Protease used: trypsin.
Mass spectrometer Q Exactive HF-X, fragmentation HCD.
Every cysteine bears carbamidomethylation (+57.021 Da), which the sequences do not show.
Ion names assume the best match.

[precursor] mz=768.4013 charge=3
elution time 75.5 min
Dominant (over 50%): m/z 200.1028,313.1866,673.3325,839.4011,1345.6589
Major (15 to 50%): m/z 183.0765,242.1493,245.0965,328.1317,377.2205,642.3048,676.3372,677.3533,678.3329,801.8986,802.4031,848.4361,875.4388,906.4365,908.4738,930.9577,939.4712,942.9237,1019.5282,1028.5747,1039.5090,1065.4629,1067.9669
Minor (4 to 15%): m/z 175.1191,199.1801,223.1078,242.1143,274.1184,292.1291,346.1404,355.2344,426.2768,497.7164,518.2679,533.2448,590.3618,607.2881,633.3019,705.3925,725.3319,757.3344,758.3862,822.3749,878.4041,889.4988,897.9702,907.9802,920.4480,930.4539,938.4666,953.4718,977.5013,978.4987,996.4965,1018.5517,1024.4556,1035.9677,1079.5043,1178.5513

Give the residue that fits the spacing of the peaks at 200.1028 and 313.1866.
Observed 113.0838, residue mass 113.0841, matched to leucine or isoleucine (L/I).

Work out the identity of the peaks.
175.12 (y1) | 590.36 (y5) | 705.39 (y6) | 1018.55 (y9) | 1345.66 (y12) | 673.33 (y12++) | 758.39 (y14++) | 801.90 (y15++) | 875.44 (y16++) | 939.47 (y17++) | 200.10 (b2) | 313.19 (b3) | 930.45 (y17-H2O++) | 930.96 (y17-NH3++) | 183.08 (b2-NH3) | 242.15 (internal QL) | 274.12 (internal FSG-H2O) | 292.13 (internal FSG) | 355.23 (internal QLL) | 802.40 (y15++ isotope)

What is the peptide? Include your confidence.
AQLLQFSGIPDDEALDKVTSR (confident)
Likely also present: FLM(ox)QAALDIPM(ox)TVYGTGGQTR/3 at m/z 768.05, with 518.27 (y5) | 607.29 (b5) | 676.34 (y7) | 839.40 (y8) | 906.44 (b8) | 938.47 (y9) | 1019.53 (b9)